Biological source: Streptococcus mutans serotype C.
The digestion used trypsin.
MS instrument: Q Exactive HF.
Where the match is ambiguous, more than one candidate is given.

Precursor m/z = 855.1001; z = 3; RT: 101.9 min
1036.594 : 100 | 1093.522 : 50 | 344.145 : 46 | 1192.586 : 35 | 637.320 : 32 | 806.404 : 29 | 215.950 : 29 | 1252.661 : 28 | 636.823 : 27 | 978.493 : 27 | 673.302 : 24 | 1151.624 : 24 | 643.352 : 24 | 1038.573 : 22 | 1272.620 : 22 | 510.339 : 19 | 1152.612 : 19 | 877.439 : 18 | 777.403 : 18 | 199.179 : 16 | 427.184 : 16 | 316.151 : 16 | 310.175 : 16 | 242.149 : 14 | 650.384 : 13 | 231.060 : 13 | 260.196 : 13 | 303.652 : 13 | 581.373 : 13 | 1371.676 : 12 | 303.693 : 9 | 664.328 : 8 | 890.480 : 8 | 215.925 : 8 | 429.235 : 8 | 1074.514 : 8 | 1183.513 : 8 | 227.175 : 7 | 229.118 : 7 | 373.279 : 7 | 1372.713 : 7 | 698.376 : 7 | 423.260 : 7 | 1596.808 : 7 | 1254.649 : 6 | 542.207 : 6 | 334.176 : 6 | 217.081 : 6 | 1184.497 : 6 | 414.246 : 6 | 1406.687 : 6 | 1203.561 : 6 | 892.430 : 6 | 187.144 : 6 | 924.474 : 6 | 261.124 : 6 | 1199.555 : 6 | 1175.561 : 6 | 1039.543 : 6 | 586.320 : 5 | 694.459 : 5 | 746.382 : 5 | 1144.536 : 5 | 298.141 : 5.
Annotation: 310.175 y2; 423.260 y3; 586.320 y4; 643.352 y5; 806.404 y6; 877.439 y7; 978.493 y8; 1093.522 y9; 1192.586 y10; 1406.687 y12; 414.246 b3; 698.376 b5; 1272.620 b11; 636.823 b11^2; 1175.561 y10-NH3; 637.320 y11-H2O^2; 924.474 y17-H2O^2; 1038.573 b9-H2O; 1039.543 b9-NH3; 1254.649 b11-H2O; 298.141 int TDV-H2O; 316.151 int TDV; 334.176 int GYL
Candidates, best first:
* KWVHFGLTSTDVVDTAYGYLYK (confidence 99%)
Modified residues: none | Explained intensity: 40% | Source protein: Adenylosuccinate lyase (purB, P72478) | Location: 86-107